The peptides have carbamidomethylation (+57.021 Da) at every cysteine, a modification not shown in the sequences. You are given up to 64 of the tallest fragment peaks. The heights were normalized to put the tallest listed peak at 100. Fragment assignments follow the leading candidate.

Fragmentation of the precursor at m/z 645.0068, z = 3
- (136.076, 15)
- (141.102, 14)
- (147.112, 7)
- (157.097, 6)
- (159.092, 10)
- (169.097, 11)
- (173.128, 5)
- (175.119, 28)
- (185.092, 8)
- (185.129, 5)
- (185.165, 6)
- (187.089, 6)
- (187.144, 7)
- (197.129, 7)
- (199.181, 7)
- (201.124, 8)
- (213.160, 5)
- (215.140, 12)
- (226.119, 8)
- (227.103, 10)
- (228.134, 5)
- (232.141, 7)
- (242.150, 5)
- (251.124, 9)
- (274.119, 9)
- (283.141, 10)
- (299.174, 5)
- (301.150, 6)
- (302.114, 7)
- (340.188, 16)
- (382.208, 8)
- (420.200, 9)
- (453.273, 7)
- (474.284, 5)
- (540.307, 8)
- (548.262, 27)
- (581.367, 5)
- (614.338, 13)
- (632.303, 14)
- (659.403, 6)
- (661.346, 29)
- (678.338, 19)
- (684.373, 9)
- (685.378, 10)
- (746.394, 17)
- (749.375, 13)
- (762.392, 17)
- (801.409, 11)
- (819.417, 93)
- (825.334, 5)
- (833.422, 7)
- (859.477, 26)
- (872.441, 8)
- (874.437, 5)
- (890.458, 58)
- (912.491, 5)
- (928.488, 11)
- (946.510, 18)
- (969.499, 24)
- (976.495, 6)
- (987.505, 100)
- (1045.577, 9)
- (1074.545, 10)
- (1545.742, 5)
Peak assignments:
175.12,y(1) +R
420.20,y(3) +NM
548.26,y(4) +Q
661.35,y(5) +L
762.39,y(6) +T
819.42,y(7) +G
890.46,y(8) +A
987.51,y(9) +P
1074.55,y(10) +S
746.39,b(6)
859.48,b(7) +L
946.51,b(8) +S
801.41,y(7)-18
872.44,y(8)-18
969.50,y(9)-18
684.37,b(13)-18^2+
251.12,a(2)
141.10,internal PA-28
157.10,internal SP-28
169.10,internal PA
173.13,internal LS-28
185.09,internal SP
187.14,internal TL-28
197.13,internal TL-18
201.12,internal LS
215.14,internal TL
226.12,internal PAG
227.10,internal PE
242.15,internal LQ
340.19,internal PEL
453.27,internal PELL
540.31,internal PELLS
Peptide: MFKPELLSPAGTLQNMR
Confidence in the match: 99%
Molecular formula: C85H141N23O24S2 | Explained intensity: 71% | Bonds covered: 10 of 16 | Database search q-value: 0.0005 | Precursor neutral mass: 1931.999 Da | Residues whose order the peaks leave open: M1-L6, N15-M16

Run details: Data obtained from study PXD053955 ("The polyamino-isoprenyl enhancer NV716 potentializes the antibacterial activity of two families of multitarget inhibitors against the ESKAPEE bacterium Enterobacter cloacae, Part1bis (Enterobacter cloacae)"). The sample was sourced from Enterobacter cloacae. Recorded for this sample: strain: ATCC 23355; material: cell lysate; extract: streptavidin enrichment of click-labelled proteins. Digestion protease: trypsin. MS instrument: Q Exactive Plus. Peaks come from MaxQuant's processed lists, in which most multiply charged fragments are given as 1+.